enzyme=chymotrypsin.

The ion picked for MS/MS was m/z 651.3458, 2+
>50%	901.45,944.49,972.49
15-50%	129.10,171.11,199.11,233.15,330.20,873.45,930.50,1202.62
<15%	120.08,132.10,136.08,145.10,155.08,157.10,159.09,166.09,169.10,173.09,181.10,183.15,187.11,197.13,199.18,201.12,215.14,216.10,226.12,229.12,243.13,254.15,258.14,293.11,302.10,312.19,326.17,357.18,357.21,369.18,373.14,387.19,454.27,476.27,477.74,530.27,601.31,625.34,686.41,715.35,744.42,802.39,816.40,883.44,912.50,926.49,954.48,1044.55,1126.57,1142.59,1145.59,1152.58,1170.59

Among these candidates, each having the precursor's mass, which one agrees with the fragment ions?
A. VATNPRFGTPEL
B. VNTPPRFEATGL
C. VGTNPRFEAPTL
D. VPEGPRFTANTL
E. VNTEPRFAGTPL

Best fit: C
Count of matched b and y ions: 5 for A, 3 for B, 13 for C, 6 for D and 5 for E.

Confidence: 0.99
Marked peaks: b9 at 972.49, b8 at 901.45, a9 at 944.49, y3 at 330.20, y8 at 930.50, int. PT at 199.11, y2 at 233.15, int. PT-CO at 171.11, a2 at 129.10, y11 at 1202.62, b11 at 1170.59, int. PRFEA at 601.31, y9 at 1044.55, y3-H2O at 312.19, a11 at 1142.59, y1 at 132.10, b9-H2O at 954.48, b8-H2O at 883.44, int. TN at 216.10, y8-H2O at 912.50, b11-H2O at 1152.58, y2-H2O at 215.14, b2 at 157.10, b6 at 625.34, imm. F at 120.08, int. AP at 169.10, int. PRFE at 530.27, y10 at 1145.59, b3 at 258.14, int. PT-H2O at 181.10, b9-H2O^2 at 477.74